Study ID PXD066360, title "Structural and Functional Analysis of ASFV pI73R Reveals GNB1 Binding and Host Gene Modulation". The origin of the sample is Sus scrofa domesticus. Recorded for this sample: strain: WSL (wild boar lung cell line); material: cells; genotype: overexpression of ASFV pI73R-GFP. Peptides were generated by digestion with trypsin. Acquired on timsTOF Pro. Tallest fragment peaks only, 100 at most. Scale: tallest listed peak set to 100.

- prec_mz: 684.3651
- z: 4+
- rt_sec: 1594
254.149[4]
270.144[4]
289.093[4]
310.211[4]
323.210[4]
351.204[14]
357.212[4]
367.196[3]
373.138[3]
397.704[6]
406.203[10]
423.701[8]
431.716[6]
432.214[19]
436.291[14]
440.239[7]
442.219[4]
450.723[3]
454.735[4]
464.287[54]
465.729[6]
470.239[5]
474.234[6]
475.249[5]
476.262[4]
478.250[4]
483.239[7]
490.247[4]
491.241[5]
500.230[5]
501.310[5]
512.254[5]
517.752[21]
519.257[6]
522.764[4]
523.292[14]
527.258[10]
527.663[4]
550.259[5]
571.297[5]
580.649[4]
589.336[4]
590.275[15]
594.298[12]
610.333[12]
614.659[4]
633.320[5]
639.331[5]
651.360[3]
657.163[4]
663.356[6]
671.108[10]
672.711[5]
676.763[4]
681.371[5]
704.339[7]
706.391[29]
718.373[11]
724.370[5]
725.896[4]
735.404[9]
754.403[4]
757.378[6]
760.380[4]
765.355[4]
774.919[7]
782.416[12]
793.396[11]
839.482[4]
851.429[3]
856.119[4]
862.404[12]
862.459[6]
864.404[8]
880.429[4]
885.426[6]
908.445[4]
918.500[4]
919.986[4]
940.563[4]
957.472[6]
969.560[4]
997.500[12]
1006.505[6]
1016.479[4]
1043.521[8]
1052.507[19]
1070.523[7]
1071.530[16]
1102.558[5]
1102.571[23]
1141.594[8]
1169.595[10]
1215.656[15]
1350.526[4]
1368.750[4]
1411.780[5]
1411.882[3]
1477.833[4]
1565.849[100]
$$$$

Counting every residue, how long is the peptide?
28 residues.

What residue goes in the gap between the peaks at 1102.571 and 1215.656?
The gap comes to 113.085. The residue that fits is leucine or isoleucine (L/I), residue mass 113.084.

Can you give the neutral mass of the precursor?
Computed: 2733.431 Da. Method: (m/z − 1.00728) × 4.

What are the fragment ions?
1565.849 (y16), 464.287 (internal-PGPVL), 706.391 (y14^2), 1102.571 (y11), 1052.507 (b11-H2O), 590.275 (y6), 1215.656 (y12), 351.204 (internal-VPGP), 523.292 (b5), 610.333 (internal-PRPAST), 782.416 (b8), 718.373 (y7), 527.258 (b11-NH3^2), 1169.595 (b12), 1141.594 (a12), 1070.523 (b11), 483.239 (b10-H2O^2), 774.919 (y16-NH3^2), 663.356 (b7-H2O), 475.249 (y5), 1411.780 (y14), 681.371 (b7), 310.211 (internal-PVL), 725.896 (y15-H2O^2), 918.500 (y9), 919.986 (y19^2), 357.212 (internal-IKD), 270.144 (b3), 254.149 (internal-VPG)

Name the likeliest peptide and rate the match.
ATPRPASTNSSVPGPVLPSSIKDEGAAK (secure, 99%)

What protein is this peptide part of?
Treacle ribosome biosis factor 1 (TCOF1, A0A8D1DBA6), residues 106 to 133; the same sequence is also encoded elsewhere (other genes: 4).

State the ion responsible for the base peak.
The peak at m/z 1565.849 is the ion y16, which here means the last 16 residues (PGPVLPSSIKDEGAAK), charge 1+.

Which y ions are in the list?
y5, y6, y7, y9, y11, y12, y14, y16 and y19.